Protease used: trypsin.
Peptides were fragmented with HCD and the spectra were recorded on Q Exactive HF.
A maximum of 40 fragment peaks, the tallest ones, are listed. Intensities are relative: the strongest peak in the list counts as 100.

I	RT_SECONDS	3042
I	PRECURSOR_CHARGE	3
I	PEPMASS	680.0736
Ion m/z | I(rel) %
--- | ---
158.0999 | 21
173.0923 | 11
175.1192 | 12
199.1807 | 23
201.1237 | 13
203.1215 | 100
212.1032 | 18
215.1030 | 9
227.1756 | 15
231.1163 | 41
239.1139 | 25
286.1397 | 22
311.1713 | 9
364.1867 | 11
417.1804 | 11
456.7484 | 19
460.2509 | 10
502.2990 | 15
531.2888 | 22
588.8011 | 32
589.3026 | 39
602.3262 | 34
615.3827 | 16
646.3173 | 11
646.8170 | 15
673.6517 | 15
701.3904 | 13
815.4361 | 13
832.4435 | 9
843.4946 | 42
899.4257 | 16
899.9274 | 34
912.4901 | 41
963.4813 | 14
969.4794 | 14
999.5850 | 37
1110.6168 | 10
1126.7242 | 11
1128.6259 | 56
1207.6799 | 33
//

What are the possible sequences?
- LLTVYLKPVVPNVAAGVER (0.99)

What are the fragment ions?
- y1, 175.12
- a2, 199.18
- b2, 227.18
- int. GVE, 286.14
- int. VPN, 311.17
- int. TVY, 364.19
- y9^2, 456.75
- y4, 460.25
- int. YLKP, 502.30
- y5, 531.29
- y6, 602.33
- y7, 701.39
- y8, 815.44
- y9, 912.49
- y11, 1110.62
- b10, 1126.72
- y12, 1207.68

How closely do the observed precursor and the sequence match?
The deviation from the calculated m/z of 680.0735 is +0.2 ppm.